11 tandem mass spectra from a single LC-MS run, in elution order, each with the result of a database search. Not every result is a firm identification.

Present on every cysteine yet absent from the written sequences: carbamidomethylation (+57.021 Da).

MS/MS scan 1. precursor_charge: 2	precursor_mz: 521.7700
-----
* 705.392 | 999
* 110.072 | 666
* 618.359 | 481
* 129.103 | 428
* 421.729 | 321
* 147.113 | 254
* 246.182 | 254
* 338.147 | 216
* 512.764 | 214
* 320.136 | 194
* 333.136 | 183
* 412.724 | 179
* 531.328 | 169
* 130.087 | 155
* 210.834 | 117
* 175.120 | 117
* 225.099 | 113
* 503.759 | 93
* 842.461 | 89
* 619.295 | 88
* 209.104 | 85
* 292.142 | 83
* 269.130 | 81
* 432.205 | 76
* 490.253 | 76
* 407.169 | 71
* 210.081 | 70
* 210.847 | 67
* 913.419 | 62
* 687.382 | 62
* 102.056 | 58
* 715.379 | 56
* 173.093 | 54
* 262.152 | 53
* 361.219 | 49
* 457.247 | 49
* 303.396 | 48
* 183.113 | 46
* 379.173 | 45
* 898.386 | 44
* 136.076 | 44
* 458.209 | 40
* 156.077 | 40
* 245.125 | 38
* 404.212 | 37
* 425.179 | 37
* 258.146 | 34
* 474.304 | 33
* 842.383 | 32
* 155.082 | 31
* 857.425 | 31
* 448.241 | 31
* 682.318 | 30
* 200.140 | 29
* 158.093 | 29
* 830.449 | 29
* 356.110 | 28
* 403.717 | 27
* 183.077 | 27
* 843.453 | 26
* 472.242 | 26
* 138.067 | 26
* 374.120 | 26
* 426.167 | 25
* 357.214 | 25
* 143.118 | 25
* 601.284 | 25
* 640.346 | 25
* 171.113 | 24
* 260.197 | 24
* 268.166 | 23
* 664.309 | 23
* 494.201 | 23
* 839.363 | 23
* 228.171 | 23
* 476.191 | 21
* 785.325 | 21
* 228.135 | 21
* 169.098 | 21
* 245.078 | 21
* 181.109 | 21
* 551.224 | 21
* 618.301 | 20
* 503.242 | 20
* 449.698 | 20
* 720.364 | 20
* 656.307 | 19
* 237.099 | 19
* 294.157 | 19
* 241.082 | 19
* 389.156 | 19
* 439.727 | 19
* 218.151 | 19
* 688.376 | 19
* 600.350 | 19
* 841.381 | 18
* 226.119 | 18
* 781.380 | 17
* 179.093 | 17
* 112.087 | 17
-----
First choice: EAHSSGLVSR
How sure: confident
Next best: nothing close
PTMs: none | Share of listed intensity explained: 57% | Termini: one end was not made by the enzyme
Fragment ions:
ion	m/z
y1	175.120
y2	262.152
y3	361.219
y4	474.304
y5	531.328
y6	618.359
y7	705.392
y8++	421.729
y9++	457.247
b3	338.147
b4	425.179
b7	682.318
b8	781.380
y1-NH3	158.093
y2-NH3	245.125
y6-H2O	600.350
y7-H2O	687.382
y8-H2O++	412.724
y9-H2O++	448.241
b2-H2O	183.077
b3-H2O	320.136
b4-H2O	407.169
b5-H2O	494.201
b6-H2O	551.224
b7-H2O	664.309
a1	102.056
a2	173.093
parent-H2O++	512.764
int(GL-CO)	143.118
int(GL)	171.113
int(AH-CO)	181.109
int(AH)	209.104
int(HS)	225.099
int(SGL)	258.146
int(SGLV)	357.214
Imm-H	110.072
Imm-R-NH3	112.087

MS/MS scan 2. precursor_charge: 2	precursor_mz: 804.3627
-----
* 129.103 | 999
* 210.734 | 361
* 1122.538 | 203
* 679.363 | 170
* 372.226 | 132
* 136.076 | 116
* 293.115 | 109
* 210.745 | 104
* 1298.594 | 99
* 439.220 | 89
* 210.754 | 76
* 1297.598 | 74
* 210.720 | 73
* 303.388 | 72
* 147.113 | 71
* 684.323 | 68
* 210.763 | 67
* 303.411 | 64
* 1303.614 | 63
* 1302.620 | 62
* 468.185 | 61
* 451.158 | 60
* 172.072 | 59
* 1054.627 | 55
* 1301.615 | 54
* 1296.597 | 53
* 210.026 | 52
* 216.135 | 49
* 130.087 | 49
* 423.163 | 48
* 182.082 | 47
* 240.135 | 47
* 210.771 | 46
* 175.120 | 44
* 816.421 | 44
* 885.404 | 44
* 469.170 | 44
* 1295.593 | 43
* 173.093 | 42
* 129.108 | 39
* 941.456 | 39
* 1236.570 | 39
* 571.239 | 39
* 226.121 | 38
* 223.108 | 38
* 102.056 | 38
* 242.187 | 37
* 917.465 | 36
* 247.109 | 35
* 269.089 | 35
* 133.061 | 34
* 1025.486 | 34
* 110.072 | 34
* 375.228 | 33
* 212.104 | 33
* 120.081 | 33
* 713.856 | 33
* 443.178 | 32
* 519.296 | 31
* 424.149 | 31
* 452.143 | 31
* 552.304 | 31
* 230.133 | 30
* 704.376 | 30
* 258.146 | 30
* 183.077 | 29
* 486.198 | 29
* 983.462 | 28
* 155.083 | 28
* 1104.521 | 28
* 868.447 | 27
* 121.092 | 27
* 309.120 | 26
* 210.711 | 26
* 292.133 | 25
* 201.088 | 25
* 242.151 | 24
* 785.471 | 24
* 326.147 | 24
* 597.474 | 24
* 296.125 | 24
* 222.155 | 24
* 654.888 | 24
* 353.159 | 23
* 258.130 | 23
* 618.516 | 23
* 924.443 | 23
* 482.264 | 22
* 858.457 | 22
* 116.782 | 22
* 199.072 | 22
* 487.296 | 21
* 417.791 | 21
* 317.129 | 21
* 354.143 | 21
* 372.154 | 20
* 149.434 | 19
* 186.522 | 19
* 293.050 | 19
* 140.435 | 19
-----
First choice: EAGNNPSEEQLKEY
How sure: confident
Next best: nothing close
PTMs: none | Share of listed intensity explained: 21% | Termini: one end was not made by the enzyme
Fragment ions:
ion	m/z
y1	182.082
y3	439.220
y4	552.304
y8	1025.486
y9	1122.538
y10	1236.570
b2	201.088
b4	372.154
b5	486.198
b12	1297.598
y2-H2O	293.115
y9-H2O	1104.521
b2-H2O	183.077
b4-H2O	354.143
b5-H2O	468.185
b5-NH3	469.170
a1	102.056
a2	173.093
Imm-Y	136.076
b12 iso1	1298.594

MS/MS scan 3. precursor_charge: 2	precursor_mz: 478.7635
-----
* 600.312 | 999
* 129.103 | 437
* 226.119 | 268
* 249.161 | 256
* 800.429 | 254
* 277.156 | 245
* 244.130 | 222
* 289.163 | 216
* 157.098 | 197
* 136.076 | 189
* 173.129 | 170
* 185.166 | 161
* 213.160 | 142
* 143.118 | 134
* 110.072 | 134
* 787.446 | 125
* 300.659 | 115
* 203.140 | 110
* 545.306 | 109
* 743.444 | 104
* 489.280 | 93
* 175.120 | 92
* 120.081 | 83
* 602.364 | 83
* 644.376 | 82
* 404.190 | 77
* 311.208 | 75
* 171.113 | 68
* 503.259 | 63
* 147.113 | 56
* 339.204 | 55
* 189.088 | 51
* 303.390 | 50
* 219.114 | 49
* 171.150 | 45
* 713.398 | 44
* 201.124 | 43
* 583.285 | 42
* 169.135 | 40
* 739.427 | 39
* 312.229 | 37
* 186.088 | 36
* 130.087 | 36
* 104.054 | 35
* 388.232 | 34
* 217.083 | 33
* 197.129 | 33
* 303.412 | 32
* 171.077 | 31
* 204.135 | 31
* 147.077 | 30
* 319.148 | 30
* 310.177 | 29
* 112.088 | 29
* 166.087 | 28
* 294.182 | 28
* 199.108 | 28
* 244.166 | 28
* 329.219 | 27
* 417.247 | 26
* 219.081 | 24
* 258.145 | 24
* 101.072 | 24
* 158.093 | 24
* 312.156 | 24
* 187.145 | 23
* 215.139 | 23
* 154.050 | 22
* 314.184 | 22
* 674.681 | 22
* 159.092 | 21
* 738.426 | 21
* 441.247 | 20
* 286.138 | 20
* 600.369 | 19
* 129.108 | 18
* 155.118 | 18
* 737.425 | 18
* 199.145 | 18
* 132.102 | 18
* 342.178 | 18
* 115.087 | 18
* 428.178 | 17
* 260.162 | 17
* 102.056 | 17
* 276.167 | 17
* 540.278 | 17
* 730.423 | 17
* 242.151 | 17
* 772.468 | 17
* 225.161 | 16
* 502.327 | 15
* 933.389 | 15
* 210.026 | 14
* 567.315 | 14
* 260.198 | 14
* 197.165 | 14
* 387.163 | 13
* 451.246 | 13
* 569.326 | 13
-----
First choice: GVSLPVDGGR
How sure: confident
Next best: nothing close
PTMs: none | Share of listed intensity explained: 48% | Termini: one end was not made by the enzyme
Fragment ions:
ion	m/z
y1	175.120
y3	289.163
y4	404.190
y5	503.259
y6	600.312
y6++	300.659
y7	713.398
y8	800.429
b2	157.098
b3	244.130
y1-NH3	158.093
y4-NH3	387.163
y6-NH3	583.285
y9-H2O++	441.247
b3-H2O	226.119
b4-H2O	339.204
a2	129.103
int(PV-CO)	169.135
int(SL-CO)	173.129
int(PV)	197.129
int(SL)	201.124
int(PVD)	312.156
Imm-R-NH3	112.088

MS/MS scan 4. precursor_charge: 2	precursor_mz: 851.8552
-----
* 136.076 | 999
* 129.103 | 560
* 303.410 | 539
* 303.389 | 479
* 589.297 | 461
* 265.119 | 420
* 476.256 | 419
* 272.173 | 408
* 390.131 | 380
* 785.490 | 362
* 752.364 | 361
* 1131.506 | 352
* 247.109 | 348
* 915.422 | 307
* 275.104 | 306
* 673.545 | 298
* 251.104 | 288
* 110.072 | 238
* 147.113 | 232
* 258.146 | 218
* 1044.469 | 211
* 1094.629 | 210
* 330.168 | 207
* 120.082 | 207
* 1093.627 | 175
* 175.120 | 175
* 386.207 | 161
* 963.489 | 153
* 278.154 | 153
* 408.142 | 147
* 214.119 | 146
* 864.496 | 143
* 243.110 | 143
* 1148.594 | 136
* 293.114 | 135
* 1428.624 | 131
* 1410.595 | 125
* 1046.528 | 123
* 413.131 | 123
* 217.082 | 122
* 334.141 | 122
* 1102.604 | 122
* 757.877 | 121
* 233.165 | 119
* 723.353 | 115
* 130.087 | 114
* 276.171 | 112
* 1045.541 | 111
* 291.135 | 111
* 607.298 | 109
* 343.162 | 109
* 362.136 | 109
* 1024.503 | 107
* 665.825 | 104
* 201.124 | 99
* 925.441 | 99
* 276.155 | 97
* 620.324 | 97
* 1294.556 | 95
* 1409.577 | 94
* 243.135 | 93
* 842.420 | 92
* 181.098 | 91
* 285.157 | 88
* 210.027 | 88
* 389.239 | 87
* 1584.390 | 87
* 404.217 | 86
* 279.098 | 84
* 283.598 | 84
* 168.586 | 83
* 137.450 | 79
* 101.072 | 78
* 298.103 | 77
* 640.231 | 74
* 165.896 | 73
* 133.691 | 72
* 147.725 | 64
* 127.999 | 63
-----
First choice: EYDYSEYYGQEQK via the M+1 peak
How sure: confident
Next best: nothing close
PTMs: none | Share of listed intensity explained: 39%
Fragment ions:
ion	m/z
y1	147.113
y3	404.217
y5	589.297
y6	752.364
y7	915.422
y8	1044.469
y9	1131.506
y10	1294.556
y11	1409.577
b2	293.114
b3	408.142
y1-H2O	129.103
y1-NH3	130.087
y2-NH3	258.146
y3-H2O	386.207
b2-H2O	275.104
b3-H2O	390.131
b5-H2O	640.231
a2	265.119
Imm-Q	101.072
Imm-Y	136.076

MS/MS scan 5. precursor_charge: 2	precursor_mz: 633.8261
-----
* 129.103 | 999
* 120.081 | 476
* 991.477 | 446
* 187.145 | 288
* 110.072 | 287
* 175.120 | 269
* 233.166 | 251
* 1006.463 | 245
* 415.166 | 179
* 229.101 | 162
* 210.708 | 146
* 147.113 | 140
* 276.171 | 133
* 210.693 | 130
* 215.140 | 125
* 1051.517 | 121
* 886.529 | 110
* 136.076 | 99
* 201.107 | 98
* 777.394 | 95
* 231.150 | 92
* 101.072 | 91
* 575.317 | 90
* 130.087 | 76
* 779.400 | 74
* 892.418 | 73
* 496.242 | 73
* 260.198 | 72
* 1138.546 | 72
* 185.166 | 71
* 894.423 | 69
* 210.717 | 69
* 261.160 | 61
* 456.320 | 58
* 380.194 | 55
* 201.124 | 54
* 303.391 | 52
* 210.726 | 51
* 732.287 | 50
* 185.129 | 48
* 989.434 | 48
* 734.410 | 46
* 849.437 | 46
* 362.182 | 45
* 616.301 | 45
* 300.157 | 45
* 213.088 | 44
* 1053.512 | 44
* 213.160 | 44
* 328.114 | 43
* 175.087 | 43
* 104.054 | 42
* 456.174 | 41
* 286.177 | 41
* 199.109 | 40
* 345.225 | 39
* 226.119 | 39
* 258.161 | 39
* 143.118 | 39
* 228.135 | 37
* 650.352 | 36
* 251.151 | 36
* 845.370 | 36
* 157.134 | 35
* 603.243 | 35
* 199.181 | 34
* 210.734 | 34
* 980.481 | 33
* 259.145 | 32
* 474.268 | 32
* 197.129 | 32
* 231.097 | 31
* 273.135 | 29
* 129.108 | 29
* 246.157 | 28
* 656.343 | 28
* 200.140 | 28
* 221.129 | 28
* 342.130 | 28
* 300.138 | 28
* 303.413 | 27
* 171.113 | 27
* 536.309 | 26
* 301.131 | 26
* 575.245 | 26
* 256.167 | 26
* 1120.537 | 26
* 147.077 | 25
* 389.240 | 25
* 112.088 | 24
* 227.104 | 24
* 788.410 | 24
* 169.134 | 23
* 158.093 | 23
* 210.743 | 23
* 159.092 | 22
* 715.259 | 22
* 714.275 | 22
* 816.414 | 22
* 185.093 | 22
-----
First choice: KFPDENFELK
How sure: confident
Next best: nothing close
PTMs: none | Share of listed intensity explained: 37% | Termini: one end was not made by the enzyme
Fragment ions:
ion	m/z
y1	147.113
y2	260.198
y3	389.240
y4	536.309
y5	650.352
y6	779.400
y7	894.423
y8	991.477
y8++	496.242
y9	1138.546
b2	276.171
b9	1120.537
y1-H2O	129.103
y1-NH3	130.087
b2-H2O	258.161
b2-NH3	259.145
b8-H2O	989.434
int(PDE)	342.130
int(PDEN)	456.174
int(PDENF)	603.243
int(PDENFE)	732.287
Imm-F	120.081

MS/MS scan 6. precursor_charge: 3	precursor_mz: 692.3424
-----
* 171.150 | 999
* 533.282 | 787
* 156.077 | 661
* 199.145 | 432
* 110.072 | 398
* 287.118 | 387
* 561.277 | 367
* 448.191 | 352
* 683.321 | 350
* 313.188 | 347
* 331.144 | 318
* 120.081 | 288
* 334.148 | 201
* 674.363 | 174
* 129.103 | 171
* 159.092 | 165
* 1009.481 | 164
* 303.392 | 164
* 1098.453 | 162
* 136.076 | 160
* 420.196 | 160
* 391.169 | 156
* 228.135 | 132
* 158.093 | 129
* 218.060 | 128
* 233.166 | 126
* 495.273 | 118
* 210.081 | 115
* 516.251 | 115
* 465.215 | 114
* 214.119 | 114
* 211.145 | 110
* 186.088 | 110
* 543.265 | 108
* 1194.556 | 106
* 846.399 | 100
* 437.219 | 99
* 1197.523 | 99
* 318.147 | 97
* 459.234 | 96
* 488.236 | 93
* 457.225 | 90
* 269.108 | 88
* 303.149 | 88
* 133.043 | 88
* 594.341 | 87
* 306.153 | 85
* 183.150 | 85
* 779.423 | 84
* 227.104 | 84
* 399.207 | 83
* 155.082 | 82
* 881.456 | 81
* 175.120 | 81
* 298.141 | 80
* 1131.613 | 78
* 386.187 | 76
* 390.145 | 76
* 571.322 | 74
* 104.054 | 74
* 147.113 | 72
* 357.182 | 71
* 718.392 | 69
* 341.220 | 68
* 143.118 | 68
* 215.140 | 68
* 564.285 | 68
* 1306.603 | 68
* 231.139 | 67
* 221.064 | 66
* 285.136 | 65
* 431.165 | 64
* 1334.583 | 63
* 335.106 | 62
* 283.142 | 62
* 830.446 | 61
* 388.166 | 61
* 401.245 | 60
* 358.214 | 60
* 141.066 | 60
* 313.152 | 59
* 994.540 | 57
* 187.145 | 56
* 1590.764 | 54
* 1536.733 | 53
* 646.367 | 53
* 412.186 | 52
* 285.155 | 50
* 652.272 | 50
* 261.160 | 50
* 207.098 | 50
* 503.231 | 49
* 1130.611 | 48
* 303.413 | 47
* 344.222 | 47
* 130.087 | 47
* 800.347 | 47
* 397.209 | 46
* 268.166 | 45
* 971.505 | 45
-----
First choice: VVNAPIFHVNADDPEAVMH
How sure: confident
Next best: nothing close
PTMs: none | Share of listed intensity explained: 38% | Termini: one end was not made by the enzyme
Fragment ions:
ion	m/z
y1	156.077
y2	287.118
y3	386.187
y4	457.225
y6	683.321
y10	1098.453
y11	1197.523
y12	1334.583
y15++	846.399
b2	199.145
b3	313.188
y2-H2O	269.108
a2	171.150
int(NAP)	283.142
int(VNA)	285.155
int(PEA)	298.141
int(PIF)	358.214
int(PEAV)	397.209
int(PIFH)	495.273
int(PIFHV)	594.341
Imm-M	104.054
Imm-H	110.072
Imm-F	120.081

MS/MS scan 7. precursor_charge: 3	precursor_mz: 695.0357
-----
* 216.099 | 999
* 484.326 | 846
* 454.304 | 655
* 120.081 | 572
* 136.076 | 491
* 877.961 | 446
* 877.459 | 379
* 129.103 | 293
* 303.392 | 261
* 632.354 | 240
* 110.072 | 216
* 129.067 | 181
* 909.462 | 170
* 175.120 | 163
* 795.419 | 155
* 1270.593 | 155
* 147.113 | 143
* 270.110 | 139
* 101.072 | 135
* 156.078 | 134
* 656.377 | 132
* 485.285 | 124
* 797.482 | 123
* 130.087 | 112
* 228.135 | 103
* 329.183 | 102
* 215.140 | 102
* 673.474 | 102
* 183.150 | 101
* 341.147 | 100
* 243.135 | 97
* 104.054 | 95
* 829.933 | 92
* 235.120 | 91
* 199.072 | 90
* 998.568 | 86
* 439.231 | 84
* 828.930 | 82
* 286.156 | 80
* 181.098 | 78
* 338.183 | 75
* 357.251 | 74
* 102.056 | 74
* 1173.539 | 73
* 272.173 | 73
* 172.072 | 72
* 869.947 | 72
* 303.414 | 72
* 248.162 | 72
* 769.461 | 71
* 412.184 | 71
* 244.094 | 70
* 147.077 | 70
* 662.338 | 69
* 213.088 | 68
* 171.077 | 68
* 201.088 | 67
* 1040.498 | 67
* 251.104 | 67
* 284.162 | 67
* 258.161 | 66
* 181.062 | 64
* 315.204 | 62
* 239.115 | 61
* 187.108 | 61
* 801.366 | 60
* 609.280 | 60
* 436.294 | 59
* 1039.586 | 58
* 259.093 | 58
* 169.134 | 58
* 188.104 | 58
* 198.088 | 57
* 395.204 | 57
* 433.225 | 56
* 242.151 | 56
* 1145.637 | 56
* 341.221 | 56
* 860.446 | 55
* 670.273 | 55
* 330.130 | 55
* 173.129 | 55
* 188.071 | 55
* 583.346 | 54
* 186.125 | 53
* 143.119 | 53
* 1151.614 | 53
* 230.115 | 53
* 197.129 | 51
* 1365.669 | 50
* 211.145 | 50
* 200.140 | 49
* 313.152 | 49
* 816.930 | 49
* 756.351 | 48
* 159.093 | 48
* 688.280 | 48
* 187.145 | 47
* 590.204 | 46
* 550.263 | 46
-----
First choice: TNLPPYNHFTQIGDPVLR via the M+1 peak
How sure: confident
Next best: nothing close
PTMs: none | Share of listed intensity explained: 42%
Fragment ions:
ion	m/z
y1	175.120
y4	484.326
y6	656.377
y7	769.461
y9	998.568
y10	1145.637
y14++	828.930
y15++	877.459
b2	216.099
b3	329.183
b2-H2O	198.088
b2-NH3	199.072
a2	188.104
int(GDP)	270.110
int(PPYNH)	609.280
int(PPYNHF)	756.351
Imm-Q	101.072
Imm-H	110.072
Imm-F	120.081
Imm-Y	136.076
y15++ iso1	877.961

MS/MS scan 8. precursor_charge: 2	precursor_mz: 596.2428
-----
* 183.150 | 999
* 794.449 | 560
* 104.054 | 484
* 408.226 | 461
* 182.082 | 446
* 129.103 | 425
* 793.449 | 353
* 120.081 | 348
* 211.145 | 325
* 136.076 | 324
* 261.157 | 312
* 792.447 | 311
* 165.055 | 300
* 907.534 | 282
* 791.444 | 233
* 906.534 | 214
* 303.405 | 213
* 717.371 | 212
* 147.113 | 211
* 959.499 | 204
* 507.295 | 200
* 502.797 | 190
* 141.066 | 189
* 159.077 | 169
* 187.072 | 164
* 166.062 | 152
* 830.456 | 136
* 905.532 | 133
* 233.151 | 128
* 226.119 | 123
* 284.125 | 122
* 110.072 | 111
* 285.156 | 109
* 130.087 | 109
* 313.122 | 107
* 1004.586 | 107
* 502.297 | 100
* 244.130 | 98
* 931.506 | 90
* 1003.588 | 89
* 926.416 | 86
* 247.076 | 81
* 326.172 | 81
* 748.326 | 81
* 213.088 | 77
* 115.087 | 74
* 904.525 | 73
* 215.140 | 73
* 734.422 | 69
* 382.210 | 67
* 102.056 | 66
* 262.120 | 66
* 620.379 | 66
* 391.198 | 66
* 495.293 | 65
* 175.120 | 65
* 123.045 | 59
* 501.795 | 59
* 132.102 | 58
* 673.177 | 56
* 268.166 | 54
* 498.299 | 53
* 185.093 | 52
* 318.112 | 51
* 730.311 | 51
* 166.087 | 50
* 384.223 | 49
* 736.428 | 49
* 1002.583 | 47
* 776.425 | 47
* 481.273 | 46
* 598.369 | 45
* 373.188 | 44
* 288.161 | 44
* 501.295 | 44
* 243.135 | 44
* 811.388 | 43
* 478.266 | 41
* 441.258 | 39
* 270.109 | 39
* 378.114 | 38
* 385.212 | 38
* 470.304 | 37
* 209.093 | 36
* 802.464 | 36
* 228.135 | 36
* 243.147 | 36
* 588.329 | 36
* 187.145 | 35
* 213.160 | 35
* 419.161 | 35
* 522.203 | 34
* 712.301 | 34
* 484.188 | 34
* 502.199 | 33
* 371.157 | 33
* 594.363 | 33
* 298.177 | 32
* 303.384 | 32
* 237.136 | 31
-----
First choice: MGETTIDMMY
How sure: likely
Next best: nothing close
Fragment ions:
ion	m/z
y1	182.082
y2	313.122
b3	318.112
b4	419.161
b7	748.326
b5-H2O	502.199
b7-H2O	730.311
Imm-E	102.056
Imm-M	104.054
Imm-Y	136.076

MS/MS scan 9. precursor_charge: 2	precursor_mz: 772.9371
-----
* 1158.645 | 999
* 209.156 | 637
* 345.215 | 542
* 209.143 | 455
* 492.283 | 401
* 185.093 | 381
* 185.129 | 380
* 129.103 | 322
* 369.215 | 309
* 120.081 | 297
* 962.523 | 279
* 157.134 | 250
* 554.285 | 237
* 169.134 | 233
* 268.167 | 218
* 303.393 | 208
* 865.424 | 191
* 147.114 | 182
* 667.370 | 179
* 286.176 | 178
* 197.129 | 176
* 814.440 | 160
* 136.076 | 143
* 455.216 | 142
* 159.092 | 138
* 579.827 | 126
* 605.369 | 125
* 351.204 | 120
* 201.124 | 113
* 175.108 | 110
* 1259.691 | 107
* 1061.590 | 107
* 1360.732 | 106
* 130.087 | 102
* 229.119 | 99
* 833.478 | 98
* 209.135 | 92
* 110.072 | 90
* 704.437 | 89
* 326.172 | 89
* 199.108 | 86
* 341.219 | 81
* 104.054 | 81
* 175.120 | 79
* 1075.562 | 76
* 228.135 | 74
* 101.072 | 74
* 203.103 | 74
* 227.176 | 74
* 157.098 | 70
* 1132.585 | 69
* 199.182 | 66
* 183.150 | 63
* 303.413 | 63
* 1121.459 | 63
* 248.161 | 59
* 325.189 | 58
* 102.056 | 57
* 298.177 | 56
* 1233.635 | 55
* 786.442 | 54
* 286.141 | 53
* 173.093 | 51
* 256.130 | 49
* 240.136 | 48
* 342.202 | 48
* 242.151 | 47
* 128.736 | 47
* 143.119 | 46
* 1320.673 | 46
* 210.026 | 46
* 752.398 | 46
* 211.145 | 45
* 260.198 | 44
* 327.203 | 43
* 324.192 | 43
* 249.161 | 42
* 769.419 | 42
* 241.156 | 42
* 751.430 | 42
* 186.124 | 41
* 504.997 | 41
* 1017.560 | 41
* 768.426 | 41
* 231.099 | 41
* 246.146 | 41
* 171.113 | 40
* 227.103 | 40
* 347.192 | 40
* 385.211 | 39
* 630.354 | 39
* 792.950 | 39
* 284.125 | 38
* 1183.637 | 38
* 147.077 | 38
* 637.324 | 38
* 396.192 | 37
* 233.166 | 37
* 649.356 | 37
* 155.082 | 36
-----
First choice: LATTPVEEVIFPTK
How sure: confident
Next best: nothing close
PTMs: none | Share of listed intensity explained: 62% | Termini: one end was not made by the enzyme
Fragment ions:
ion	m/z
y1	147.114
y2	248.161
y3	345.215
y4	492.283
y5	605.369
y6	704.437
y7	833.478
y8	962.523
y9	1061.590
y10	1158.645
y10++	579.827
y11	1259.691
y11++	630.354
y12	1360.732
b2	185.129
b3	286.176
y1-H2O	129.103
y1-NH3	130.087
y3-H2O	327.203
b3-H2O	268.167
b4-H2O	369.215
a2	157.134
int(AT-H2O)	155.082
int(PV-CO)	169.134
int(TP-CO)	171.113
int(AT)	173.093
int(TT-CO)	175.108
int(TT-H2O)	185.093
int(PV)	197.129
int(TP)	199.108
int(VE-CO)	201.124
int(TT)	203.103
int(VE)	229.119
int(TPV)	298.177
int(EVI-H2O)	324.192
int(PVE)	326.172
int(EVI)	342.202
int(PVEE)	455.216
int(PVEEV)	554.285
int(PVEEVI)	667.370
Imm-E	102.056
Imm-F	120.081

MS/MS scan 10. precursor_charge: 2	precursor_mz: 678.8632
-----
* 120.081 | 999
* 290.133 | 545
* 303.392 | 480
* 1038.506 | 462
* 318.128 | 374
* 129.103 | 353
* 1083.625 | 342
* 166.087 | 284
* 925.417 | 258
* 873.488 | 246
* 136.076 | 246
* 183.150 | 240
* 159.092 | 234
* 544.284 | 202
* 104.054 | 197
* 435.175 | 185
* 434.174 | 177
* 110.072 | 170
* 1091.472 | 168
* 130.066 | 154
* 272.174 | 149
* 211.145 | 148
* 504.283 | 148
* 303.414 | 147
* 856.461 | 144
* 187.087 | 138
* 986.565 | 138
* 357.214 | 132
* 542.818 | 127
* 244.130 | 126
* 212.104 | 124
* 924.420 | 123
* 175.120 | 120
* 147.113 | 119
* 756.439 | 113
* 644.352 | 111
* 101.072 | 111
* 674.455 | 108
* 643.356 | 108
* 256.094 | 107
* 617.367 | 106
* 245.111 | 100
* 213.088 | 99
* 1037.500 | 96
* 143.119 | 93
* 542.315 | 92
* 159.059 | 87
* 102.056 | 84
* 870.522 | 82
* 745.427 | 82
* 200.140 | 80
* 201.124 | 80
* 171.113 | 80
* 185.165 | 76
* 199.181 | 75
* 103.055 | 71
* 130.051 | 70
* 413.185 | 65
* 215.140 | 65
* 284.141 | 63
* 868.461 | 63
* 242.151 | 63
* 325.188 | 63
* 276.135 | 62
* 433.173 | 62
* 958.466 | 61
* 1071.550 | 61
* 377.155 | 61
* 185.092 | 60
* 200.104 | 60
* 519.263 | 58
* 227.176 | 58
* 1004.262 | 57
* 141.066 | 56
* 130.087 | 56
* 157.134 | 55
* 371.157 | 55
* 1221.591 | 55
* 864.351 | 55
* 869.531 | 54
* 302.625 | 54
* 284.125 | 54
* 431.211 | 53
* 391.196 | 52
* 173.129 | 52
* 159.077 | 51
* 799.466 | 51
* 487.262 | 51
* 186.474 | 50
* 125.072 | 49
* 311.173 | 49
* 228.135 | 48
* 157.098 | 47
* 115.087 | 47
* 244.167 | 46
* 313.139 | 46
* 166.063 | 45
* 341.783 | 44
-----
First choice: ASDPIQQLFLD[Dehydrated]K
How sure: probable
Next best: nothing close
PTMs: dehydration on D11 | Share of listed intensity explained: 28%
Fragment ions:
ion	m/z
y1	147.113
y2	244.130
y3	357.214
y4	504.283
y5	617.367
y6	745.427
y7	873.488
y8	986.565
y9	1083.625
y9++	542.315
b2	159.077
b4	371.157
y1-H2O	129.103
y1-NH3	130.087
y7-NH3	856.461
b2-H2O	141.066
b3-H2O	256.094
Imm-Q	101.072
Imm-F	120.081

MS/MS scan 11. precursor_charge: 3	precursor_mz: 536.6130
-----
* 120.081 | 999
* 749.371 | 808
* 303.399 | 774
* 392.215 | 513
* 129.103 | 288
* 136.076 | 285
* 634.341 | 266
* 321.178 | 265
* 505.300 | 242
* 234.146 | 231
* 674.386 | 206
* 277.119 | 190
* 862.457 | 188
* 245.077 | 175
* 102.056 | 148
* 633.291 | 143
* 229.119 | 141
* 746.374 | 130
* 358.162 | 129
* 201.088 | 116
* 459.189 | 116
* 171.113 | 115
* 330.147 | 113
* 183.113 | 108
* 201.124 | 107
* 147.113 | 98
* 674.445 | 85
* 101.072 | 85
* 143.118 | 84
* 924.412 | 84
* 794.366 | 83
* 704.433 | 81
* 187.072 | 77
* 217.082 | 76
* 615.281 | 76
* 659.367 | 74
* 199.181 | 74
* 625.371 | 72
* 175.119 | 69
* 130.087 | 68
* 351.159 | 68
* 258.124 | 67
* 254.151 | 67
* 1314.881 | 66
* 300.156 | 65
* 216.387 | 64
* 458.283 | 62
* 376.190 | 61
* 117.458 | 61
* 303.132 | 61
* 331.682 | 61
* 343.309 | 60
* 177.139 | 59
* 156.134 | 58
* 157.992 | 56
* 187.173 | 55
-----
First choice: EAFEVGLIDEIASSK
How sure: confident
Next best: nothing close
PTMs: none | Share of listed intensity explained: 66% | Termini: one end was not made by the enzyme
Fragment ions:
ion	m/z
y1	147.113
y2	234.146
y3	321.178
y4	392.215
y5	505.300
y6	634.341
y7	749.371
y8	862.457
b2	201.088
b6	633.291
b7	746.374
y1-H2O	129.103
y1-NH3	130.087
b3-H2O	330.147
b4-H2O	459.189
b6-H2O	615.281
a1	102.056
int(GL-CO)	143.118
int(GL)	171.113
int(EV-CO)	201.124
int(DE-CO)	217.082
int(EV)	229.119
int(DE)	245.077
int(FE)	277.119
int(IDE)	358.162
int(FEV)	376.190
Imm-F	120.081

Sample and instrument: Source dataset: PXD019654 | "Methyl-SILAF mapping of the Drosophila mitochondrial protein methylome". The sample was taken from Drosophila melanogaster. The study maps mitochondrial protein methylation in Drosophila larvae using stable isotope labelling of amino acids in flies (methyl-SILAF) on holidic food. These runs appear to test whether folate species contribute methyl groups to proteins: larvae were fed heavy-labelled serine and total lysates were compared with a background run. Enzyme used for proteolysis: trypsin. The peptide ions were fragmented by HCD.